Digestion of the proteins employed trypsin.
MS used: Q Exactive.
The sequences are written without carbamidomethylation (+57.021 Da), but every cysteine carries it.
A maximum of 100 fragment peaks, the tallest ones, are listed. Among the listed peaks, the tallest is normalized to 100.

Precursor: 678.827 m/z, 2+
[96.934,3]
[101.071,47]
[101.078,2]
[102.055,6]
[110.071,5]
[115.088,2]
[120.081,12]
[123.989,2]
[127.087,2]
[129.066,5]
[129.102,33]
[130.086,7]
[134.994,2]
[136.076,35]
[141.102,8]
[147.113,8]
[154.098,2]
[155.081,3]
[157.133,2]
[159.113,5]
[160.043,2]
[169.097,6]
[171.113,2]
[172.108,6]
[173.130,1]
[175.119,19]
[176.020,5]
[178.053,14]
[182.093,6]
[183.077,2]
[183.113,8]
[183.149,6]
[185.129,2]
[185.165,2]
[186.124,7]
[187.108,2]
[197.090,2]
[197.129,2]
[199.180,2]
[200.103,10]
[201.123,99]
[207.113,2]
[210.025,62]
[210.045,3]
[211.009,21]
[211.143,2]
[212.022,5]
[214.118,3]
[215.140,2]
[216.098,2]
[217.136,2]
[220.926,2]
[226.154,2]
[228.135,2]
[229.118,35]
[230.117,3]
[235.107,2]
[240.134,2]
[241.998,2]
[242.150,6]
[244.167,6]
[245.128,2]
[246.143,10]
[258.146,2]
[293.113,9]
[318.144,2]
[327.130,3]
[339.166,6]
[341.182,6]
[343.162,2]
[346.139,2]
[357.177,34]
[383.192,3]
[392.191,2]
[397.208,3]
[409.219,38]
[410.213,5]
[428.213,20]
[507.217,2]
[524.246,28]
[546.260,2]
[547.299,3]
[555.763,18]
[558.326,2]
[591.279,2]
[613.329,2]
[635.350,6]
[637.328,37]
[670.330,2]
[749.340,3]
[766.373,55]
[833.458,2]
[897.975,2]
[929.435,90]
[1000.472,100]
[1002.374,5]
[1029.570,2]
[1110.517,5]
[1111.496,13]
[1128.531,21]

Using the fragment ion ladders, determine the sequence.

For precursor m/z 678.827 and charge 2+: neutral mass 1355.639 Da.

y series, read from the C-terminus, starting from water plus a proton (19.018):
y1 175.119: +156.101 = R
y3 409.219: +234.100 = possibly A + Y, or F + S, or H + P (order not shown)
y4 524.246: +115.027 = D
y5 637.328: +113.082 = L/I
y6 766.373: +129.045 = E
y7 929.435: +163.062 = Y
y8 1000.472: +71.037 = A
y9 1128.531: +128.059 = Q
Taking the last y ion from MH+ leaves 228.12 = possibly D + L/I, or E + V (order not shown)

b series | from N-terminus | start H+ (1.007):
b2 229.118: +228.111 = possibly D + L/I, or E + V, or M + P (order not shown)
b3 357.177: +128.059 = Q
b4 428.213: +71.036 = A
b5 591.279: +163.066 = Y
b ion 1111.496: +520.217 = residues left unassigned
Delta (MH+ - H2O - last b): 227.14 = possibly A + R, or L/I + N, or Q + V (order not shown)

Between the cleavages of b 1111.496 and y 409.219, by the precursor mass: 163.06 = Y
Between the cleavages of b 1111.496 and y 175.119, by the precursor mass: 71.04 = A

So far the sequence reads <gap 228.111>QAYELDYAR, with masses in place of the unread parts. L stands for leucine or isoleucine, which have the same mass.

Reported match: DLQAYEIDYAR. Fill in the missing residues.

228.111 = DL (calculated 228.111)
Its calculated mass is 1355.636 Da, and the precursor gives 1355.639.

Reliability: 99%
Ions assigned: 175.119 (y(1)); 409.219 (y(3)); 524.246 (y(4)); 637.328 (y(5)); 766.373 (y(6)); 929.435 (y(7)); 1000.472 (y(8)); 1128.531 (y(9)); 229.118 (b(2)); 357.177 (b(3)); 428.213 (b(4)); 591.279 (b(5)); 1111.496 (b(9)); 392.191 (y(3)-NH3); 507.217 (y(4)-NH3); 749.340 (y(6)-NH3); 1110.517 (y(9)-H2O); 555.763 (y(9)-H2O++); 339.166 (b(3)-H2O); 201.123 (a(2)); 172.108 (QA-CO internal); 200.103 (QA internal); 207.113 (AY-CO internal); 235.107 (AY internal); 242.150 (LQ internal); 293.113 (YE internal); 101.071 (imm(Q)); 102.055 (imm(E)); 136.076 (imm(Y))